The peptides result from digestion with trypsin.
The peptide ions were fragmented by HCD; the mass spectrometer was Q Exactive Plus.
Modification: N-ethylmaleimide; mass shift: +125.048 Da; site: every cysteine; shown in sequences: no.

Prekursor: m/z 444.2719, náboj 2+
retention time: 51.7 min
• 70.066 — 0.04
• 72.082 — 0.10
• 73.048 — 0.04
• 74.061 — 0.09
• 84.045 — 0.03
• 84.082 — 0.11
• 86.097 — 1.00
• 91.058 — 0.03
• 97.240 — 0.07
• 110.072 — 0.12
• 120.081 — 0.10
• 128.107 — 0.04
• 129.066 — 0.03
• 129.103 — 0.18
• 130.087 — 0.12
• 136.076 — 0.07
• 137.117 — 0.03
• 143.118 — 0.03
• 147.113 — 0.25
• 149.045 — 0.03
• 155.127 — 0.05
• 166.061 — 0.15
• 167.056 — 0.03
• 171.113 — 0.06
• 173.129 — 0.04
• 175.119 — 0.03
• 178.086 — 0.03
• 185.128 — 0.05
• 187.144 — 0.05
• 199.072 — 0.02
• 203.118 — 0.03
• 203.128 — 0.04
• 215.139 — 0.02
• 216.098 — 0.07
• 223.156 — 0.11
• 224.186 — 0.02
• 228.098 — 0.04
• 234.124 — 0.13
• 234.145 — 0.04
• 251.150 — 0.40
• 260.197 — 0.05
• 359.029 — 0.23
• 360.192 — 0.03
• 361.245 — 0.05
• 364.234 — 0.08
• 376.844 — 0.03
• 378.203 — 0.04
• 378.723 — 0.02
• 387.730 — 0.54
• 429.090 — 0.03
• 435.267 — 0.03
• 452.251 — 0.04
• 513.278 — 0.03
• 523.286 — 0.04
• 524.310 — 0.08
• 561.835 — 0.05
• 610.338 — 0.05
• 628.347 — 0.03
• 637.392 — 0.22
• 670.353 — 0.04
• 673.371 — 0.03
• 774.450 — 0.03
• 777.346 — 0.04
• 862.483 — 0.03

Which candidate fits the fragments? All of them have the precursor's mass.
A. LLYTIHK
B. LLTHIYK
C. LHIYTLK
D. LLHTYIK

Candidate C. Matches (b and y ions) = 3 for A, 3 for B, 10 for C and 7 for D.

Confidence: confident
Marked peaks: 74.061: imm T, 84.082: imm K-NH3, 86.097: imm L/I, 110.072: imm H, 129.103: y1-H2O, 130.087: y1-NH3, 136.076: imm Y, 147.113: y1, 187.144: internal TL-CO, 215.139: internal TL, 223.156: a2, 251.150: b2, 260.197: y2, 360.192: internal IYT-H2O, 361.245: y3, 364.234: b3, 378.203: internal IYT, 378.723: y6-H2O(2+), 387.730: y6(2+), 435.267: parent-H2O(2+), 524.310: y4, 610.338: b5-H2O, 628.347: b5, 637.392: y5, 774.450: y6